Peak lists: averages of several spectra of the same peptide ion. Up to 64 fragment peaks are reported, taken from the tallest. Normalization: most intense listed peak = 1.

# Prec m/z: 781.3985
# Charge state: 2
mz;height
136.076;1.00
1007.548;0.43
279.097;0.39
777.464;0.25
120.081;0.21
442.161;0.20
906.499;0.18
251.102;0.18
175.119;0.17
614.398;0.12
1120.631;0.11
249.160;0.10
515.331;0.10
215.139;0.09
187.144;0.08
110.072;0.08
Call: YDYLTEYVQVLR, probability 0.99
PTMs: none | Bond coverage: 8 of 11 | Protein: Pyrimidine monooxygenase RutA (rutA, P75898) | Position in protein: 160-171 | Residues the ladder does not order: Y1-D2, Q9-L11
Matched peaks:
| m/z | ion |
|---|---|
| 136.076 | immonium Y |
| 1007.548 | y8 |
| 279.097 | b2 |
| 777.464 | y6 |
| 442.161 | b3 |
| 906.499 | y7 |
| 251.102 | a2 |
| 175.119 | y1 |
| 614.398 | y5 |
| 1120.631 | y9 |
| 515.331 | y4 |
| 215.139 | internal LT |
| 187.144 | internal LT-CO |

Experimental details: Species of origin: Escherichia coli. The experiment used HCD for fragmentation.